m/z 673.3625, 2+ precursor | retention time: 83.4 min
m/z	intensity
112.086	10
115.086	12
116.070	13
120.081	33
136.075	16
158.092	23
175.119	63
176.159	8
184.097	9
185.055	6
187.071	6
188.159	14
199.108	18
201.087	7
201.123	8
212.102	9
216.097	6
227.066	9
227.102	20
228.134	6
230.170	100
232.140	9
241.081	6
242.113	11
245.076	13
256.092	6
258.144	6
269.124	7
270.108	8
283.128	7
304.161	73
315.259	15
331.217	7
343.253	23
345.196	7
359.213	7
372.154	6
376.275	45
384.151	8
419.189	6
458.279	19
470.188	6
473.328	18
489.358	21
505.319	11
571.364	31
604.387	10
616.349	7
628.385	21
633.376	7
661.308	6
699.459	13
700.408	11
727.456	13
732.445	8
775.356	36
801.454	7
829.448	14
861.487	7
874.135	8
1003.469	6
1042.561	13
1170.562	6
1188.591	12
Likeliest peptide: (+229.16)-LLDGVAEDER
Certainty: 99%
Next best: none in contention
Modifications: a TMT 6/10/11-plex tag on the N-terminus
Molecular formula: C54[13C]4H97N14[15N]O21
Precursor error: +1.2 ppm
Intensity explained: 46%
Bonds covered: 7 of 9
Taxon: Homo sapiens
Precursor neutral mass: 1344.710 Da
Residues whose order the peaks leave open: L2-D3, A6-E7
Fragment annotation: 112.086 [imm R-17], 158.092 [y1-17], 175.119 [y1], 228.134 [int GVA], 230.170 [whole tag], 304.161 [y2], 315.259 [a1], 343.253 [b1], 419.189 [y3], 571.364 [b3], 628.385 [b4], 699.459 [a5], 727.456 [b5], 775.356 [y7], 1003.469 [y9], 1042.561 [b8]

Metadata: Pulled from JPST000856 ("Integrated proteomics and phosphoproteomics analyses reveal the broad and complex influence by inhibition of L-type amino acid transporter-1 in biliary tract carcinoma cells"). The sample analysed here came from Homo sapiens. Conditions of this sample: strain: KKU-100; material: biliary tract cancer cells; extract: whole proteome. Proteins were subjected to digestion with trypsin. The experiment used Q Exactive as its mass spectrometer.